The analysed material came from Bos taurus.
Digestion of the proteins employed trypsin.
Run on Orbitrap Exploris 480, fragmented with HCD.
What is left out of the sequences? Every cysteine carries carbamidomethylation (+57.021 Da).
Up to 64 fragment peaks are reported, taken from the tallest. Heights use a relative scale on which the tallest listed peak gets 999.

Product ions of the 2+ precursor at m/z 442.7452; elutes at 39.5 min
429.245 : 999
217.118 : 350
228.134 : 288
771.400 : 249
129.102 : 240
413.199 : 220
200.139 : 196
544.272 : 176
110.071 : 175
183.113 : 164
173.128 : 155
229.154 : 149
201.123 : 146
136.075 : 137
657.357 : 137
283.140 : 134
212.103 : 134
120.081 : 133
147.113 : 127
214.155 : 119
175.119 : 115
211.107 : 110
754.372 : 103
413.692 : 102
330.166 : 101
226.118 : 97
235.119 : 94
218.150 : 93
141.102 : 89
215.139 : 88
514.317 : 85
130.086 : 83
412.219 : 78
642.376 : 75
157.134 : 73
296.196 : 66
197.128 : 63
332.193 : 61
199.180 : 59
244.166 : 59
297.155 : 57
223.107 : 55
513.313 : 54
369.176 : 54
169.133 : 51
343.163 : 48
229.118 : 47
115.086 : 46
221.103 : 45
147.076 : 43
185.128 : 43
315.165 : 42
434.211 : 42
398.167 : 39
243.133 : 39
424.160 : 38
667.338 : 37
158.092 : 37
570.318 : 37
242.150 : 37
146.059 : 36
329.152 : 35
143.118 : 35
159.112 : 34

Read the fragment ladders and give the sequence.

Precursor neutral mass is 883.476 Da (m/z 442.7452, charge state 2+).

The y ions, taken from the C-terminus, build up from water plus a proton (19.018):
y1 147.113: +128.095 = K
y2 218.150: +71.037 = A
y3 332.193: +114.043 = N
y4 429.245: +97.052 = P
y5 544.272: +115.027 = D
y6 657.357: +113.085 = L/I
y7 771.400: +114.043 = N
Delta (MH+ - last y): 113.08 = L/I

b ions in order from the N-terminus, measured from a proton (1.007):
b2 228.134: +227.127 = a gap that may be A + R, or L/I + N, or Q + V (this step gives no order)
b? 667.338: +439.204 = a gap, left open
Step from the final b ion to the whole peptide (MH+ - H2O): 199.13 = a gap that may be A + K (this step gives no order)

The peptide INIDPNAK is the match, with a theoretical mass of 883.476 Da. The mass differences alone cannot distinguish L from I.

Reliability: 99%
Assigned peaks: 129.102 y(1)-H2O, 130.086 y(1)-NH3, 147.113 y(1), 200.139 a(2), 201.123 y(2)-NH3, 211.107 b(2)-NH3, 212.103 PN internal, 218.150 y(2), 228.134 b(2), 229.118 ID internal, 283.140 PNA internal, 315.165 y(3)-NH3, 332.193 y(3), 343.163 NID internal, 398.167 DPNA internal, 412.219 y(4)-NH3, 429.245 y(4), 544.272 y(5), 657.357 y(6), 667.338 b(6), 754.372 y(7)-NH3, 771.400 y(7)